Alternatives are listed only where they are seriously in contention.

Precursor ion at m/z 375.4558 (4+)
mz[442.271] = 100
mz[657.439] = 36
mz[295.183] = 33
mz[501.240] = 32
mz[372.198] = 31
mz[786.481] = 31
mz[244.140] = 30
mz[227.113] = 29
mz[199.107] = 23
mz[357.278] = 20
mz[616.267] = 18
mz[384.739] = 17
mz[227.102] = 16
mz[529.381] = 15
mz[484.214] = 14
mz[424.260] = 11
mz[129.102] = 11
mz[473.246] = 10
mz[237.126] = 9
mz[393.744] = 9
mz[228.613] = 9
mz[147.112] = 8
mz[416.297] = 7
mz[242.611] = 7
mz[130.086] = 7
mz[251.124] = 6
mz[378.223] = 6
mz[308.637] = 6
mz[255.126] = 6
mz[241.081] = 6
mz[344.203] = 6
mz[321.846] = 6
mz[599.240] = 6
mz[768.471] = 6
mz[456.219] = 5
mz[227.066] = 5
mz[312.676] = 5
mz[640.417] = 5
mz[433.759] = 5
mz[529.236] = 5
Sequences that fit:
1) SRQEDPEQLRLK - 0.99
PTMs: none
Molecular formula: C62H107N21O22
Theoretical neutral mass: 1497.7900 Da
Error: +2.8 ppm
Cleavages seen: 9 of 11
Protein: Transcription initiation factor TFIID subunit 4 (TAF4, O00268)
Residues: 974-985
Precursor neutral mass: 1497.794 Da
Fragment assignments: y1+ (147.112) | y3+ (416.297) | y4+ (529.381) | y5+ (657.439) | y6+ (786.481) | y6++ (393.744) | y7++ (442.271) | y7+++ (295.183) | b2+ (244.140) | b3+ (372.198) | b4+ (501.240) | b4++ (251.124) | b5+ (616.267) | b5++ (308.637) | y1-H2O+ (129.102) | y1-NH3+ (130.086) | y5-NH3+ (640.417) | y6-H2O+ (768.471) | y6-H2O++ (384.739) | y7-NH3++ (433.759) | b2-NH3+ (227.113) | b4-NH3+ (484.214) | b4-NH3++ (242.611) | b5-NH3+ (599.240) | a3+ (344.203) | a4+ (473.246) | internal-PE-CO (199.107) | internal-PE (227.102) | internal-RQED (529.236)

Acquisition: The sample comes from Homo sapiens. The sample: strain: HEK293T; material: cells. The proteins had been digested by trypsin. MS2 fragmentation method: HCD.